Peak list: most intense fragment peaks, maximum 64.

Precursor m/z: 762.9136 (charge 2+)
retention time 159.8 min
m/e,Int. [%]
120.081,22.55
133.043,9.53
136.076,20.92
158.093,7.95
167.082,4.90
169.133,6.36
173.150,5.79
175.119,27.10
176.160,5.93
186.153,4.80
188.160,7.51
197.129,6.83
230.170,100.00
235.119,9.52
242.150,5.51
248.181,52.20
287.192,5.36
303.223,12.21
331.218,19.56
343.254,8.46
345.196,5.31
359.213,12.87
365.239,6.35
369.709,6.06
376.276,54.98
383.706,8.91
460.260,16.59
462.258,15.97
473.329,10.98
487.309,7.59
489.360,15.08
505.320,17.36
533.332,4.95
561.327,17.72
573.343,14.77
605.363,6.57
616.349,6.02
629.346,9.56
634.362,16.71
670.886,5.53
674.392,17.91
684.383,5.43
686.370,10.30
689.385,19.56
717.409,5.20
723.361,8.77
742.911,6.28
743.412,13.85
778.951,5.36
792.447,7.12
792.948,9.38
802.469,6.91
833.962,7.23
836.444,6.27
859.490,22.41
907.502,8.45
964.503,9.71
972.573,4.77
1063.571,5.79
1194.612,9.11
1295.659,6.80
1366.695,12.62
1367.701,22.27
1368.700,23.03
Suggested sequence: [TMT6plex]-TMVQLGIC[Carbamidomethyl]AFR
Match probability: 0.99
Formula: C64[13C]4H114N17[15N]O17S2
Theoretical neutral mass: 1523.8155 Da
Precursor error: -1.9 ppm
Bond coverage: 8 of 10
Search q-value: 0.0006
Order taken from the database: C8-F10
Fragment matches:
  175.119 y1
  723.361 y6
  836.444 y7
  964.503 y8
  1063.571 y9
  1194.612 y10
  331.218 b1
  462.258 b2
  561.327 b3
  689.385 b4
  802.469 b5
  859.490 b6
  972.573 b7
  158.093 y1-NH3
  303.223 a1
  533.332 a3
  120.081 imm. F
  133.043 imm. C(cam)
  230.170 whole tag

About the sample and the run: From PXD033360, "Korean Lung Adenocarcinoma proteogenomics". Species of origin: Homo sapiens. The sample: material: lung tissue; clinical group: never-smoker lung adenocarcinoma without EGFR or ALK alteration; extract: tryptic peptides, high-pH reversed-phase fraction, global proteome; fraction: 23. Protein digestion was performed with trypsin. Fragmentation by HCD; spectra measured on Q Exactive.